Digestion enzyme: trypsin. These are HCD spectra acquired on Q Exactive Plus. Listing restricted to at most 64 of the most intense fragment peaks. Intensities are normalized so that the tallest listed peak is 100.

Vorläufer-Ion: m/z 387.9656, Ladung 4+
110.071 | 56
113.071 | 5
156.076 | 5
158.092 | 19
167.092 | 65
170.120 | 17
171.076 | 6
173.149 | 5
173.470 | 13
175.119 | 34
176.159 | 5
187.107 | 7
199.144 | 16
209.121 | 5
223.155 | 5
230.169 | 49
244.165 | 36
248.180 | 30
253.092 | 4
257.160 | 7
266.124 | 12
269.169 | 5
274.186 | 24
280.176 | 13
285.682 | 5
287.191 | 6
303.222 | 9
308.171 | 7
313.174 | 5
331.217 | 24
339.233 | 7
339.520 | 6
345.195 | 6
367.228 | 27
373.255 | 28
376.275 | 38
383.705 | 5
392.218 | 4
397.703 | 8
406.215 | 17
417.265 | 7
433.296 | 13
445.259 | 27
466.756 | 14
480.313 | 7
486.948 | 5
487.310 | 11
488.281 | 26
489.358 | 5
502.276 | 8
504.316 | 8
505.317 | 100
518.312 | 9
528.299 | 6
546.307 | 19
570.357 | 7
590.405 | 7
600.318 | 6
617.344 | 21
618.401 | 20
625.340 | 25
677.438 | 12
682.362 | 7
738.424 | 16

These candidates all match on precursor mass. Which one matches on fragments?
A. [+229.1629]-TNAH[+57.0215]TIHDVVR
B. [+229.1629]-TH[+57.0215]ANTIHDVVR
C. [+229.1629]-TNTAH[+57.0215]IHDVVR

[+229.1629]-TNTAH[+57.0215]IHDVVR, choice C. b and y ions matched to peaks: 12 for A, 10 for B and 15 for C.

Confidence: 0.90
Fragment matches:
110.071 immonium H
230.169 tag ion
175.119 y1+
373.255 y3+
445.259 b2+
488.281 y4+
625.340 y5+
331.217 b1+
274.186 y2+
617.344 b4+
546.307 b3+
158.092 y1-NH3+
406.215 b5++
199.144 int VV
738.424 y6+
466.756 y7++
280.176 int H[+57.0215]I-CO
266.124 int AH[+57.0215]
518.312 a3+
303.222 a1+
397.703 b5-NH3++
502.276 y8++
417.265 a2+
257.160 y2-NH3+
308.171 int H[+57.0215]I
600.318 b4-NH3+
528.299 b3-H2O+
209.121 y5+++
313.174 y5++
383.705 precursor-NH3++++
253.092 int HD